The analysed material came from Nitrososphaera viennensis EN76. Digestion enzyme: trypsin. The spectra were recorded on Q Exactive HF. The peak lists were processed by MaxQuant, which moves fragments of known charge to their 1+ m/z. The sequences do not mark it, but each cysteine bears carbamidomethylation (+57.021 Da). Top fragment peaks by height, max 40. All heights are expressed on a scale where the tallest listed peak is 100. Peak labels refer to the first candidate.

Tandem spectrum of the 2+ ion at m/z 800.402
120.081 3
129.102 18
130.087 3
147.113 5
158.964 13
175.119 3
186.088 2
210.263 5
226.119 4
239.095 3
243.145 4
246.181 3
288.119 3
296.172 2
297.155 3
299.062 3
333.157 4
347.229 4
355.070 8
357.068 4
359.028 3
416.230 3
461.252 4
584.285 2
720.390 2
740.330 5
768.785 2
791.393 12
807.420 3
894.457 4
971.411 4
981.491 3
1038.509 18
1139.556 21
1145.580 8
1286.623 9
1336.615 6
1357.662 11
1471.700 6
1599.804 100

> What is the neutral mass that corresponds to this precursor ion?
Subtract 1.00728 from the m/z and multiply the result by 2: 1598.789 Da.

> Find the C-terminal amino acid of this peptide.
Lysine, K.

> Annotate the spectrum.
  120.081 F immonium
  129.102 y1-H2O
  130.087 y1-NH3
  147.113 y1
  186.088 internal NA
  226.119 b2-NH3
  243.145 b2
  246.181 y2
  296.172 b3-H2O
  297.155 b3-NH3
  333.157 internal NAF
  347.229 y3
  461.252 b4
  720.390 y7
  791.393 parent-H2O^2+
  807.420 y8
  894.457 y9
  981.491 y10
  1038.509 y11
  1139.556 y12
  1286.623 y13
  1336.615 b14-H2O
  1357.662 y14
  1471.700 y15
  1599.804 parent

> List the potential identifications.
1. KNAFTGSSSSGTQTVK 99%

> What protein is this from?
Uncharacterized protein (NVIE_027290, A0A060HPE4), residues 393 to 408.

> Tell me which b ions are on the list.
b2 and b4.